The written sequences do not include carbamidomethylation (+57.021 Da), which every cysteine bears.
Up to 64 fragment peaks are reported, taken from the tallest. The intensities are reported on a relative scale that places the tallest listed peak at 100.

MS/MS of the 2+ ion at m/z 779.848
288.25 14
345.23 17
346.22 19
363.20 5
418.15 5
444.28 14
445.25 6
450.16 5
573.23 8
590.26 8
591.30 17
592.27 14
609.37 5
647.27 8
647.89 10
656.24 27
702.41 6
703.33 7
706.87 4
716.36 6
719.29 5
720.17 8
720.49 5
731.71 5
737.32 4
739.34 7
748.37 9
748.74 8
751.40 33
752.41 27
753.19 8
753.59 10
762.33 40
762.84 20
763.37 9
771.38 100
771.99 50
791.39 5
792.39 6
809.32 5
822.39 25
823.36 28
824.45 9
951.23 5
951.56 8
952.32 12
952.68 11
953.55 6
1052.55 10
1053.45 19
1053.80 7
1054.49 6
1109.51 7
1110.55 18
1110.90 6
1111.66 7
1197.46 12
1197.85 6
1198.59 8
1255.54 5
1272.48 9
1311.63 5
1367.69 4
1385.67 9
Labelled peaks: 288.25 -> y(2), 345.23 -> b(3)-H2O, 346.22 -> b(3)-NH3, 363.20 -> b(3), 444.28 -> y(4), 445.25 -> y(4) isotope, 450.16 -> b(4), 573.23 -> y(5)-H2O, 590.26 -> b(6)-H2O, 591.30 -> y(5) or b(6)-NH3, 719.29 -> b(7)-H2O, 737.32 -> b(7), 751.40 -> y(6), 791.39 -> b(8)-NH3, 822.39 -> y(7), 951.56 -> y(8), 1052.55 -> y(9), 1109.51 -> y(10), 1367.69 -> b(13)-NH3
Rank 1: FTNSGTEACM[Oxidation]GVLR - 99%
Chemical formula: C63H103N19O23S2 | Theoretical neutral mass: 1557.6916 Da | Source protein: glutamate-1-semialdehyde 2,1-aminomutase (AB1Y20_012004, A0AB34IPD1) | Stretches of unproven order: F1-N3, C9-M10, G11-V12, L13-R14

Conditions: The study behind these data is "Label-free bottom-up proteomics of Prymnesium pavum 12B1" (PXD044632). Species of origin: Prymnesium parvum. Conditions of this sample: strain: 12B1; material: lyophilized cell pellet; extract: tryptic peptides (urea/SDS lysate). Digest: trypsin. The mass spectrometer used was Orbitrap Fusion, with CID as the fragmentation method. Low-resolution MS/MS; allow 0.5 m/z on fragment masses.